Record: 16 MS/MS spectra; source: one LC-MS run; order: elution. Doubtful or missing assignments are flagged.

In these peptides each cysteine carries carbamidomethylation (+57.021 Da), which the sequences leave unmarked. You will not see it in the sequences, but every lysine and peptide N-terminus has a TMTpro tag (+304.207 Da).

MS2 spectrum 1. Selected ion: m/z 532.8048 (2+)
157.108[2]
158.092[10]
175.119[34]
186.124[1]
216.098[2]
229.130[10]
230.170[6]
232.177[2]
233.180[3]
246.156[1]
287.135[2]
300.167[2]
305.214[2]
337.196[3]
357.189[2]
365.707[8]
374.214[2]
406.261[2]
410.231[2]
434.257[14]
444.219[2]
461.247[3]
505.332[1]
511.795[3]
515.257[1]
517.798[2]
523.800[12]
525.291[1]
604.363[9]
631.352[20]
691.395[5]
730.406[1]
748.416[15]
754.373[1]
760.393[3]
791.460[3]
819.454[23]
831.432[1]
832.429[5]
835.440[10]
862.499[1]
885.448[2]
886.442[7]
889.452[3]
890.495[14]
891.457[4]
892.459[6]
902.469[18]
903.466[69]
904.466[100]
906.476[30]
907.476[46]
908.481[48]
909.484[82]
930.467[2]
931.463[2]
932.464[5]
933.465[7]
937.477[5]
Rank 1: EVASGAAR
Estimated probability: 0.99
PTMs: only the fixed ones | Precursor mass error: +0.4 ppm
Fragment annotation:
175.119: y1
819.454: b6
631.352: y7
748.416: b5
890.495: b7
434.257: b1
523.800: prec-H2O^2
158.092: y1-NH3
229.130: y2-NH3
604.363: b3
691.395: b4
791.460: a6
461.247: y5
444.219: y5-NH3
300.167: y3-NH3
374.214: y4
305.214: intact tag
157.108: y1-H2O
287.135: internal-ASGA
357.189: y4-NH3
406.261: a1
216.098: internal-ASG
730.406: b5-H2O
246.156: y2
505.332: a2
515.257: y6-NH3
862.499: a7

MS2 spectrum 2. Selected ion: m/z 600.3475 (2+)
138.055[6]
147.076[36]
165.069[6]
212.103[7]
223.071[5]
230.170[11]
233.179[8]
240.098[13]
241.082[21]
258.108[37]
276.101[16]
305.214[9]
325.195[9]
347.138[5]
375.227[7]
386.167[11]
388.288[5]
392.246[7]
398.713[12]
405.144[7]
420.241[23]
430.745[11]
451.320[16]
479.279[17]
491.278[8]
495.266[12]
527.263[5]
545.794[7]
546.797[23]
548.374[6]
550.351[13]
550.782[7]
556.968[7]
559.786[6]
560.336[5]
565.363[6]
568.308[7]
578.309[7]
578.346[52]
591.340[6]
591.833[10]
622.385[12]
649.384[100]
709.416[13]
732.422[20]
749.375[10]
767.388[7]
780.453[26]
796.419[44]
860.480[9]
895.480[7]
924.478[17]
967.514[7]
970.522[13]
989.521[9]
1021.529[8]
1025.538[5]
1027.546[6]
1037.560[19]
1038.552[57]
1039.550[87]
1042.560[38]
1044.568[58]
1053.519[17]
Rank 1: SDAGGGK
Estimated probability: 0.85
PTMs: only the fixed ones | Precursor mass error: +0.1 ppm | Taxon: Mus musculus
Fragment annotation:
479.279: a2
451.320: y1
622.385: y4
749.375: b6
591.833: prec-NH3^2
305.214: intact tag
578.309: b3
392.246: b1
591.340: prec-H2O^2
565.363: y3

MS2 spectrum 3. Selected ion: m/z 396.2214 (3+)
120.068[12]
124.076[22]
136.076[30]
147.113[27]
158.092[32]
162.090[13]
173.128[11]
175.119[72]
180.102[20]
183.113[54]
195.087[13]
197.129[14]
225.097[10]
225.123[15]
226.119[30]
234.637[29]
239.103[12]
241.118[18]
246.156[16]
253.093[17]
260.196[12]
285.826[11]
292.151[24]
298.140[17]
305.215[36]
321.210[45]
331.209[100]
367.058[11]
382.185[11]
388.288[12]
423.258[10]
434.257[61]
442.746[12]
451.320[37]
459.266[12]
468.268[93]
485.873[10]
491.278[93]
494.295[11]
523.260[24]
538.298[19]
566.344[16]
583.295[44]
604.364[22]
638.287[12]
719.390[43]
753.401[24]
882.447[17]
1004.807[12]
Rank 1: EGIDHGVR
Estimated probability: 0.99
PTMs: only the fixed ones | Precursor mass error: -0.3 ppm | Taxon: Mus musculus
Fragment annotation:
331.209: y3
491.278: b2
468.268: y4
175.119: y1
434.257: b1
583.295: y5
719.390: b4
305.215: intact tag
158.092: y1-NH3
234.637: y4^2
753.401: y7
292.151: y5^2
604.364: b3
253.093: internal-DH
195.087: internal-HG
225.097: internal-DH-CO

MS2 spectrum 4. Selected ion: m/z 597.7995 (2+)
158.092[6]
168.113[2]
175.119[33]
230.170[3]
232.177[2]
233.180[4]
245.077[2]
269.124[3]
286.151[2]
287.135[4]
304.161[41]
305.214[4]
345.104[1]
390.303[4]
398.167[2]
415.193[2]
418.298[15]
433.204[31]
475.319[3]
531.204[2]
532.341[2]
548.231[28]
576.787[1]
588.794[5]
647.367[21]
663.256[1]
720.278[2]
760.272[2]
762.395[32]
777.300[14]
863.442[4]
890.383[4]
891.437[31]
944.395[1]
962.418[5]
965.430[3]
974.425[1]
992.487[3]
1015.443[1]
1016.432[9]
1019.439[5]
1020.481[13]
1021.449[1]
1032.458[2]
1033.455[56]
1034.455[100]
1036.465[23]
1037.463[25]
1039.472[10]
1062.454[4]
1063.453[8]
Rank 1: LGGDDEER
Estimated probability: 0.99
PTMs: only the fixed ones | Precursor mass error: -0.4 ppm | Taxon: Mus musculus
Fragment annotation:
304.161: y2
175.119: y1
762.395: b5
433.204: y3
891.437: b6
548.231: y4
647.367: b4
418.298: b1
777.300: y7
1020.481: b7
158.092: y1-NH3
588.794: prec-H2O^2
863.442: a6
390.303: a1
305.214: intact tag
287.135: y2-NH3
475.319: b2
992.487: a7
415.193: y3-H2O
760.272: y7-NH3
531.204: y4-NH3
245.077: internal-DE
532.341: b3
720.278: y6
286.151: y2-H2O
663.256: y5
345.104: internal-GGDD

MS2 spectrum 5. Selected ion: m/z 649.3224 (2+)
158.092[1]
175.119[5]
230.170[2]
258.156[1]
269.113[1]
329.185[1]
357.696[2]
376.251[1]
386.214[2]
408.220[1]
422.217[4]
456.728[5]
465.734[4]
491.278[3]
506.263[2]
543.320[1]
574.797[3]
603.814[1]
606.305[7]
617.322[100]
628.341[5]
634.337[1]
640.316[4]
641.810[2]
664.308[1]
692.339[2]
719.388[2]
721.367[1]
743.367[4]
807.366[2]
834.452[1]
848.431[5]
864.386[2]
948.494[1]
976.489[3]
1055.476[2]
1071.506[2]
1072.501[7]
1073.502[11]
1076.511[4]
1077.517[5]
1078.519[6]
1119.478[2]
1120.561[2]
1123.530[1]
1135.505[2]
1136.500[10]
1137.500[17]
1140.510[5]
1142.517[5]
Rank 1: ADDIEQM(ox)R
Estimated probability: 0.90
PTMs: oxidation on M7 | Precursor mass error: -0.2 ppm | Taxon: Mus musculus
Fragment annotation:
617.322: prec-CH4SO^2
606.305: b3
175.119: y1
628.341: y5-CH4SO
848.431: b5
743.367: y6-CH4SO
640.316: prec-H2O^2
491.278: b2
976.489: b6
719.388: b4
386.214: y3-CH4SO
692.339: y5
807.366: y6
258.156: y2-CH4SO
158.092: y1-NH3
1123.530: b7
948.494: a6
376.251: b1

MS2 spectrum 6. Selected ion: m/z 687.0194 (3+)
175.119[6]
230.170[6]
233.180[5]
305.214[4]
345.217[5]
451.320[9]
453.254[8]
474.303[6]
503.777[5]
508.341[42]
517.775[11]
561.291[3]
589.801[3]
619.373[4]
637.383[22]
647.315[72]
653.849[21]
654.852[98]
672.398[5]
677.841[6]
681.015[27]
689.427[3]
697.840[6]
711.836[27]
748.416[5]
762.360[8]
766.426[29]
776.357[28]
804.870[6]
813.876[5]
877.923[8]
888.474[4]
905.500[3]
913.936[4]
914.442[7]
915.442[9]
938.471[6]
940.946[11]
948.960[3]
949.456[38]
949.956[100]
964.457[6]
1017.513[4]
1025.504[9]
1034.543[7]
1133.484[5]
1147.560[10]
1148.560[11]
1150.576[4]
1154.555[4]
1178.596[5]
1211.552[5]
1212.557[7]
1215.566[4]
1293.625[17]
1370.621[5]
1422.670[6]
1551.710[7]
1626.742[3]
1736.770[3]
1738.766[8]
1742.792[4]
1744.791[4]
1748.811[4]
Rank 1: RVESEESGDEEGK
Estimated probability: 0.99
PTMs: only the fixed ones | Precursor mass error: +0.1 ppm | Taxon: Mus musculus
Fragment annotation:
647.315: b9^2
508.341: y2
766.426: y4
776.357: b11^2
711.836: b10^2
681.015: prec-H2O^3
637.383: y3
1293.625: b9
517.775: b6^2
1025.504: y7
451.320: y1
453.254: b5^2
1034.543: b6
1551.710: b11
804.870: b12^2
938.471: y6
1422.670: b10
1370.621: y10
748.416: y4-H2O
1178.596: b8
345.217: b3^2
672.398: b3-NH3
1017.513: b6-NH3
619.373: y3-H2O
1154.555: y8
305.214: intact tag
888.474: b5-NH3
689.427: b3
589.801: b8^2
561.291: b7^2
905.500: b5

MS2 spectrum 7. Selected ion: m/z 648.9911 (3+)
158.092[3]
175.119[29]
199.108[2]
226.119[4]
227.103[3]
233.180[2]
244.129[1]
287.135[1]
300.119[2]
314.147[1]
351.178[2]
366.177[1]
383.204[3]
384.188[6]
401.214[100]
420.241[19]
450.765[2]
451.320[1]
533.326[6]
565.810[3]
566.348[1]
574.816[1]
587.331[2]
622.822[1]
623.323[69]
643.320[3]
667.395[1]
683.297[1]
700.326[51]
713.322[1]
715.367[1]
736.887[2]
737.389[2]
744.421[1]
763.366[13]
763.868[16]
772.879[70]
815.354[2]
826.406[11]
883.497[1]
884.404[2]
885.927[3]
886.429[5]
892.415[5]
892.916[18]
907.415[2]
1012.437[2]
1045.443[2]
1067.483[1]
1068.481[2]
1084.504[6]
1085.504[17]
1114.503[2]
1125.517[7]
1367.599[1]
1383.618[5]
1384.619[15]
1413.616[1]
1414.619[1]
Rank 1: DLPNRTEDPSDPER
Estimated probability: 0.99
PTMs: only the fixed ones | Precursor mass error: +0.3 ppm | Taxon: Mus musculus
Fragment annotation:
401.214: y3
772.879: b11^2
623.323: b8^2
700.326: y6
175.119: y1
420.241: b1
763.868: b11-H2O^2
763.366: y13^2
384.188: y3-NH3
533.326: b2
886.429: b13^2 iso1
885.927: b13^2
565.810: b7^2
383.204: y3-H2O
158.092: y1-NH3
227.103: internal-PE
643.320: prec-NH3^3
450.765: b5^2
815.354: y7
199.108: internal-PE-CO
1045.443: y9
300.119: internal-DPS
713.322: internal-PNRTED
744.421: b4
287.135: y2-NH3
683.297: y6-NH3
883.497: b5-NH3
715.367: b10^2

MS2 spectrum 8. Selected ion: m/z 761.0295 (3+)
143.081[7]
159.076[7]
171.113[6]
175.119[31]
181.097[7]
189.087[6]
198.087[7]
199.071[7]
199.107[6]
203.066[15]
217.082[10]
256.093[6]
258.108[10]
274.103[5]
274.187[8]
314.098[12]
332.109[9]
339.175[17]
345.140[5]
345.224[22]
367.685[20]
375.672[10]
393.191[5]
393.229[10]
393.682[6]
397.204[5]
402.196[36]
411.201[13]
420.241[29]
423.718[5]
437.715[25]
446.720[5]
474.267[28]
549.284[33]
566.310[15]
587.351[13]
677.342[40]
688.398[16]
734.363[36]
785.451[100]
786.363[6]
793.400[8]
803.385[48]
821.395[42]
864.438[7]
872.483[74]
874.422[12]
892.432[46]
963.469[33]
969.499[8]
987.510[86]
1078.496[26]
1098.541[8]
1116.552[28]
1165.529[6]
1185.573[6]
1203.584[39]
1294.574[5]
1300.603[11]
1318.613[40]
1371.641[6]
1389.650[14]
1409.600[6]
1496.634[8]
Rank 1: DEQGSAADSEDSPTIEAVR
Estimated probability: 0.99
PTMs: only the fixed ones | Precursor mass error: -0.5 ppm | Taxon: Mus musculus
Fragment annotation:
785.451: y7
987.510: y9
872.483: y8
803.385: b5-H2O
892.432: b6
821.395: b5
1318.613: y12
677.342: b3
1203.584: y11
734.363: b4
549.284: b2
963.469: b7
175.119: y1
420.241: b1
1116.552: y10
474.267: y4
1078.496: b8
345.224: y3
688.398: y6
203.066: internal-DS
1389.650: y13
587.351: y5
874.422: b6-H2O
314.098: internal-DSE-H2O
1300.603: y12-H2O
393.229: y7^2
217.082: internal-SE
258.108: internal-EQ
332.109: internal-DSE
274.187: y2
793.400: a5
1496.634: b12
969.499: y9-H2O
1098.541: y10-H2O
199.071: internal-SE-H2O
864.438: a6
159.076: internal-SA
181.097: internal-PT-H2O
143.081: internal-AA
1409.600: b11
189.087: internal-SE-CO
199.107: internal-PT
256.093: internal-ADS-H2O
1185.573: y11-H2O
1371.641: y13-H2O
171.113: internal-AV
1165.529: b9
1294.574: b10
274.103: internal-ADS
345.140: internal-SAAD

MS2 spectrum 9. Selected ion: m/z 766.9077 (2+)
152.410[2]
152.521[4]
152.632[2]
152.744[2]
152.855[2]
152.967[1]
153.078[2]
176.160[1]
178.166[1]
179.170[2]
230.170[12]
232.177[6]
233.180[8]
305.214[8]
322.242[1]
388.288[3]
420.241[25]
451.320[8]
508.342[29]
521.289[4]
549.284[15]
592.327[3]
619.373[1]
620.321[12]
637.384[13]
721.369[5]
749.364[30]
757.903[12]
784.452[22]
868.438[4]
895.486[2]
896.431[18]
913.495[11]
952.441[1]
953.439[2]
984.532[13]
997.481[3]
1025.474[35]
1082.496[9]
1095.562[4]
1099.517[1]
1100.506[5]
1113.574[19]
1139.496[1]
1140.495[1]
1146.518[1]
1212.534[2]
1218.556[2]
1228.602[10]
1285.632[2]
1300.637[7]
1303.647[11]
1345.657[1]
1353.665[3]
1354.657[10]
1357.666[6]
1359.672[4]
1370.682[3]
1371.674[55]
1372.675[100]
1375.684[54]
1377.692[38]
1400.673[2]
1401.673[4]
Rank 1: DEAEFEGK
Estimated probability: 0.99
PTMs: only the fixed ones | Precursor mass error: -0.4 ppm | Taxon: Mus musculus
Fragment annotation:
1025.474: b6
749.364: b4
508.342: y2
420.241: b1
784.452: y4
1113.574: y7
896.431: b5
549.284: b2
637.384: y3
984.532: y6
757.903: prec-H2O^2
620.321: b3
913.495: y5
1082.496: b7
451.320: y1
305.214: intact tag
721.369: a4
868.438: a5
1095.562: y7-H2O
521.289: a2
997.481: a6
592.327: a3
895.486: y5-H2O
619.373: y3-H2O

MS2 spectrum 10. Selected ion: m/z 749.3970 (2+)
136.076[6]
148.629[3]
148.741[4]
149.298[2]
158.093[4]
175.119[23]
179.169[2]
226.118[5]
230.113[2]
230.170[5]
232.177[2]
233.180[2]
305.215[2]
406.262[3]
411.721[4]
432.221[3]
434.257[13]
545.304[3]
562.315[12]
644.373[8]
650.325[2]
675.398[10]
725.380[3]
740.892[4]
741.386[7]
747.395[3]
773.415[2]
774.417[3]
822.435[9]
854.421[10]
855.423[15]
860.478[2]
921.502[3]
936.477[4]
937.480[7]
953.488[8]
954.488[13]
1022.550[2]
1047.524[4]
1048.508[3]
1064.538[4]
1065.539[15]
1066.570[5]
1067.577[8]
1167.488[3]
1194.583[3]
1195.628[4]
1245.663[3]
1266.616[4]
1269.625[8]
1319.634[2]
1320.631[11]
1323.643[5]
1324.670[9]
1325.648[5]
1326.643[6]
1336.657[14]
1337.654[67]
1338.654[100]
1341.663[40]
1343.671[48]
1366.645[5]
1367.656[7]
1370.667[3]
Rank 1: EQYEVLQER
Estimated probability: 0.99
PTMs: only the fixed ones | Precursor mass error: -0.1 ppm | Taxon: Mus musculus
Fragment annotation:
175.119: y1
434.257: b1
562.315: b2
854.421: b4
644.373: y5
953.488: b5
136.076: immonium Y
1066.570: b6
1064.538: y8
936.477: y7
158.093: y1-NH3
725.380: b3
545.304: y4
406.262: a1
432.221: y3
305.215: intact tag
773.415: y6

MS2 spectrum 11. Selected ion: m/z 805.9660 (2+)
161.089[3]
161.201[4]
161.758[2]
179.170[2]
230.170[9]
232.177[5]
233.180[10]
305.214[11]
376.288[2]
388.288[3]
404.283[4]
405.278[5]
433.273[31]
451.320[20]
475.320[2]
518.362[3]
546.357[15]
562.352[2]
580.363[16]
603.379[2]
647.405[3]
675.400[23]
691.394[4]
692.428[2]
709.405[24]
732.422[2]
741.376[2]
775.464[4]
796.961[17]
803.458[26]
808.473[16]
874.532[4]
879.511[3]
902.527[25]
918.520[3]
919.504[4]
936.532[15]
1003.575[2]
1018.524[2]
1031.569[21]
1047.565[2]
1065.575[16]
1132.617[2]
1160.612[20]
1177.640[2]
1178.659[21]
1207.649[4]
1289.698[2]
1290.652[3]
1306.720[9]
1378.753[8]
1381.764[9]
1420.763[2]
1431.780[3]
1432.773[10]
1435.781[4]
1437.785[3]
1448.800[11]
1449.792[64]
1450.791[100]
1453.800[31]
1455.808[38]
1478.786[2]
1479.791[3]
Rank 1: QLEQVEEK
Estimated probability: 0.90
PTMs: only the fixed ones | Precursor mass error: +0.1 ppm
Fragment annotation:
433.273: b1
803.458: b4
902.527: b5
709.405: y3
675.400: b3
1031.569: b6
1178.659: y7
451.320: y1
1160.612: b7
796.961: prec-H2O^2
808.473: y4
580.363: y2
1065.575: y6
936.532: y5
546.357: b2
305.214: intact tag
405.278: a1
775.464: a4
874.532: a5
919.504: y5-NH3
691.394: y3-H2O
918.520: y5-H2O
518.362: a2
647.405: a3
1047.565: y6-H2O
1132.617: a7
562.352: y2-H2O
1003.575: a6
Probably co-isolated: VAQEGLEEK (2+), giving b2 475.320, b3 603.379, b4 732.422, y5 879.511, y8 1207.649

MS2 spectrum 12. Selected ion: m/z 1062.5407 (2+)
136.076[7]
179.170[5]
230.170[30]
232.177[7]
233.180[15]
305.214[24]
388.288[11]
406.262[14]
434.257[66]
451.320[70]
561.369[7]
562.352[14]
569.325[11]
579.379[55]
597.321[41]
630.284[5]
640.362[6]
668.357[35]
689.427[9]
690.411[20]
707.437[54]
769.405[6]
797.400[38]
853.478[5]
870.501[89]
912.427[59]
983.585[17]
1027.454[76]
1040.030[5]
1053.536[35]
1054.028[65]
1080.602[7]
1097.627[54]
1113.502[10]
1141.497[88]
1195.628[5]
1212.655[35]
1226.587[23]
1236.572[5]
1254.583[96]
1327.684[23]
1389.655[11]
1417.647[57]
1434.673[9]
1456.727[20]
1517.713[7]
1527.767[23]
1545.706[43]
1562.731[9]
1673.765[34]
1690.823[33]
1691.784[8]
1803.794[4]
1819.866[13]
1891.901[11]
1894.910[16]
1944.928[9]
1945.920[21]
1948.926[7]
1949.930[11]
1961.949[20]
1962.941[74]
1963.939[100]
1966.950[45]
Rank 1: EYAEDDNIYQQK
Estimated probability: 0.99
PTMs: only the fixed ones | Precursor mass error: +0.0 ppm | Taxon: Mus musculus
Fragment annotation:
1254.583: b8
870.501: y4
1141.497: b7
1027.454: b6
451.320: y1
434.257: b1
1054.028: prec-NH3^2
912.427: b5
1417.647: b9
579.379: y2
707.437: y3
1097.627: y6
1545.706: b10
597.321: b2
797.400: b4
668.357: b3
1212.655: y7
1053.536: prec-H2O^2
1673.765: b11
1690.823: y11
305.214: intact tag
1527.767: y10
1327.684: y8
1226.587: a8
1456.727: y9
690.411: y3-NH3
983.585: y5
562.352: y2-NH3
406.262: a1
569.325: a2
1389.655: a9
1113.502: a7
689.427: y3-H2O
1517.713: a10
1080.602: y6-NH3
136.076: immonium Y
561.369: y2-H2O
640.362: a3
769.405: a4
1236.572: b8-H2O
853.478: y4-NH3
1195.628: y7-NH3

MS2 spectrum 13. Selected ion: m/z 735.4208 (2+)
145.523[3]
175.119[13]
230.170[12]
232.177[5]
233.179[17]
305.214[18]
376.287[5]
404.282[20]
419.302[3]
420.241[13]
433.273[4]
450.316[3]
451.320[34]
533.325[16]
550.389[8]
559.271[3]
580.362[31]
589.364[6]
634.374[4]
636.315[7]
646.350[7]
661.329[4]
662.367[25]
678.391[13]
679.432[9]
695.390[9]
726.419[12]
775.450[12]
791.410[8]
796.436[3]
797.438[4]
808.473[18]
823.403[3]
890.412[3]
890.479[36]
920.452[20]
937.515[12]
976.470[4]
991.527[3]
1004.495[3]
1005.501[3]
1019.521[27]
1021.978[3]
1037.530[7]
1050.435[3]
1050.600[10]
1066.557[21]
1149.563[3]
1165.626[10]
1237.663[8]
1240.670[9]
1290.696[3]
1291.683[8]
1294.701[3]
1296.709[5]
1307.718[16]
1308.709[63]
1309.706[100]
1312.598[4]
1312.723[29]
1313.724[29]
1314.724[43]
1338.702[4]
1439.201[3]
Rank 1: VEELDEK
Estimated probability: 0.80
Not ruled out: DLEEEVK, 0.20
Fragment annotation under the best match:
890.479: b5
451.320: y1
580.362: y2
1019.521: b6
662.367: b3
1066.557: y6
404.282: b1
305.214: intact tag
808.473: y4
533.325: b2
775.450: b4
937.515: y5
726.419: prec-H2O^2
695.390: y3
376.287: a1
634.374: a3
991.527: a6

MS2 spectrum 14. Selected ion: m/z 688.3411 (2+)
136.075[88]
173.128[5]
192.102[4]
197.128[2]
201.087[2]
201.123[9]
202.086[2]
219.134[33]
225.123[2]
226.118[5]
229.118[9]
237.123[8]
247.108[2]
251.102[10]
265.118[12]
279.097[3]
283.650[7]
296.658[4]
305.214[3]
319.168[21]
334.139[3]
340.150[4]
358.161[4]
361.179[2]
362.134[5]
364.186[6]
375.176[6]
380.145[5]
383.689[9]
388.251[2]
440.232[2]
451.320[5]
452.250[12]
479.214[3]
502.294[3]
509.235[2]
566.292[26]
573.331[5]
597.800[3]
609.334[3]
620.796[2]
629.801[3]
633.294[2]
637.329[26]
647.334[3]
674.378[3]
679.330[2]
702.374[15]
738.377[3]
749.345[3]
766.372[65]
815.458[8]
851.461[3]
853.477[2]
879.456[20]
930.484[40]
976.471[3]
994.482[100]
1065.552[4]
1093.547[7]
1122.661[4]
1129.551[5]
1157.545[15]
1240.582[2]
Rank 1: M(ox)NAELDYTV
Estimated probability: 0.99
PTMs: oxidation on M1 | Precursor mass error: +1.1 ppm | Taxon: Mus musculus
Fragment annotation:
994.482: b6
136.075: immonium Y
766.372: b4
930.484: b6-CH4SO
219.134: y2
566.292: b2
637.329: b3
879.456: b5
702.374: b4-CH4SO
1157.545: b7
265.118: internal-YT
452.250: b1
251.102: internal-DY-CO
201.123: y2-H2O
229.118: internal-LD
815.458: b5-CH4SO
237.123: internal-YT-CO
1093.547: b7-CH4SO
364.186: y3-H2O
380.145: internal-DYT
362.134: internal-DYT-H2O
1129.551: a7
573.331: b3-CH4SO
340.150: internal-ELD-H2O
358.161: internal-ELD
609.334: a3
279.097: internal-DY
976.471: b6-H2O
749.345: b4-NH3
738.377: a4
502.294: b2-CH4SO
479.214: y4-H2O
851.461: a5
305.214: intact tag
247.108: internal-YT-H2O
679.330: prec-H2O^2
1240.582: b8-H2O
201.087: internal-AE

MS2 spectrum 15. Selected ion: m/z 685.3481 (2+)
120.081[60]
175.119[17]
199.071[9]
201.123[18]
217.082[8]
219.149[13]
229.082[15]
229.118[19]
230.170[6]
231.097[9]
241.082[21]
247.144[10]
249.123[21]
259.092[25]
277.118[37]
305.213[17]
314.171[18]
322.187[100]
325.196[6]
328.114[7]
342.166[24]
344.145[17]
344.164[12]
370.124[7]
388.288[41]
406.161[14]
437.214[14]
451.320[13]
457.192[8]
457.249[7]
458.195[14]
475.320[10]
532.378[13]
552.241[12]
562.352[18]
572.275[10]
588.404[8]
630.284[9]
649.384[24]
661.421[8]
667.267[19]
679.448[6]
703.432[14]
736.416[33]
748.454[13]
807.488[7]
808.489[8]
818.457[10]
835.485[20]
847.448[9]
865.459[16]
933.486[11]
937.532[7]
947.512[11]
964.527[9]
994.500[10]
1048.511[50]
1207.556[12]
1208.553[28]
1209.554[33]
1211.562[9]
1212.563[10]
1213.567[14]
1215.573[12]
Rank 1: GIIDDDDFR
Estimated probability: 0.99
PTMs: only the fixed ones | Precursor mass error: -2.2 ppm | Taxon: Mus musculus
Fragment annotation:
322.187: y2
120.081: immonium F
1048.511: b7
667.267: y5
305.213: intact tag
175.119: y1
344.145: internal-IDD
437.214: y3
703.432: b4
552.241: y4
933.486: b6
818.457: b5
475.320: b2
588.404: b3

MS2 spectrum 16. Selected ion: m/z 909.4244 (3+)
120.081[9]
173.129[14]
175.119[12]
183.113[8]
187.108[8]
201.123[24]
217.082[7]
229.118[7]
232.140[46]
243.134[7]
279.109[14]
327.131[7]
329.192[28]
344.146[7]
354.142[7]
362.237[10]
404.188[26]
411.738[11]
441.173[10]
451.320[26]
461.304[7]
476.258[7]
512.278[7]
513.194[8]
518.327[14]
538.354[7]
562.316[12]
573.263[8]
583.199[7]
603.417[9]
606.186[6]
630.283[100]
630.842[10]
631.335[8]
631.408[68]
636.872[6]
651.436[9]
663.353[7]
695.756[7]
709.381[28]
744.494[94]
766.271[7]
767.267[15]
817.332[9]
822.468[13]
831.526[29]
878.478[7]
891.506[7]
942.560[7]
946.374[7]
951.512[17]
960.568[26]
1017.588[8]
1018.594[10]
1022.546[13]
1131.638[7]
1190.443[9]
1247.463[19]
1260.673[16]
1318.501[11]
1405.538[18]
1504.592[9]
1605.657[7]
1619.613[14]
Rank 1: EQFIEAVTVSAGDEEEDEDGPR
Estimated probability: 0.99
PTMs: only the fixed ones | Precursor mass error: -0.5 ppm
Fragment annotation:
709.381: b3
329.192: y3
1247.463: y11
1405.538: y13
951.512: b5
822.468: b4
1022.546: b6
562.316: b2
175.119: y1
1318.501: y12
1190.443: y10
1504.592: y14
817.332: y7
120.081: immonium F
573.263: y5
1605.657: y15
946.374: y8

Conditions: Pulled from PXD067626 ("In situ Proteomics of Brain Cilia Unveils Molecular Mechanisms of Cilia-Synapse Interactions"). Organism(s): Mus musculus. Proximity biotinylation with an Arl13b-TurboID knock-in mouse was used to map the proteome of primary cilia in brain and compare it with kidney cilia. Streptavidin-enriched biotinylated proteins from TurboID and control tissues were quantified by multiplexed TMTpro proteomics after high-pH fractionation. Experimental condition: extract: streptavidin-enriched biotinylated proteins; fraction: fraction 1. Peptides were generated by digestion with trypsin. Frag. method: HCD.